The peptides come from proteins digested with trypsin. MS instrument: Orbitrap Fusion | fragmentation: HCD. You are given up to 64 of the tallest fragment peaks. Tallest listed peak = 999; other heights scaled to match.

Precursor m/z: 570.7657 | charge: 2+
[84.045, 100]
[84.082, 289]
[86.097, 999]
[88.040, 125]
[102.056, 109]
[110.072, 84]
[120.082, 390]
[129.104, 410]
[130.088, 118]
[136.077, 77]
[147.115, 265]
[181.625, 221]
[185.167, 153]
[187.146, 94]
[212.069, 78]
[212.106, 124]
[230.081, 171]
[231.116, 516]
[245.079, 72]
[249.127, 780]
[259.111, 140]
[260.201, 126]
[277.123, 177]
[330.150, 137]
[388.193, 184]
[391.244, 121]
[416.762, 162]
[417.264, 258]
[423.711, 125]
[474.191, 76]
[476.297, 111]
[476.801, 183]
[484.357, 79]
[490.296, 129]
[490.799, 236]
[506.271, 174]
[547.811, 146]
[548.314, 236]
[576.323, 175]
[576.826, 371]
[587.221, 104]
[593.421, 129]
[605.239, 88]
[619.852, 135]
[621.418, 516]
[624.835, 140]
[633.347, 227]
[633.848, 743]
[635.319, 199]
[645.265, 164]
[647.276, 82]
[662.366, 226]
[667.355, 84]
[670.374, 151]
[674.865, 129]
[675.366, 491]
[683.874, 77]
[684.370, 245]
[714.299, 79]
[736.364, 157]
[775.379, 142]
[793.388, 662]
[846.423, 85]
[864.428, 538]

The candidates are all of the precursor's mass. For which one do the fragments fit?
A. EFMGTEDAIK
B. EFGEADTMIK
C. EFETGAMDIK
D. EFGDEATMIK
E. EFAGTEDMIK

E, that is, EFAGTEDMIK.

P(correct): 99%
What each peak is:
147.115  y1
260.201  y2
391.244  y3
506.271  y4
635.319  y5
736.364  y6
793.388  y7
864.428  y8
277.123  b2
129.104  y1-18
130.088  y1-17
775.379  y7-18
388.193  y7-18^2
846.423  y8-18
423.711  y8-18^2
259.111  b2-18
330.150  b3-18
102.056  a1
249.127  a2
84.045  E-18 immonium
84.082  K-17 immonium
86.097  L/I immonium
88.040  D immonium
120.082  F immonium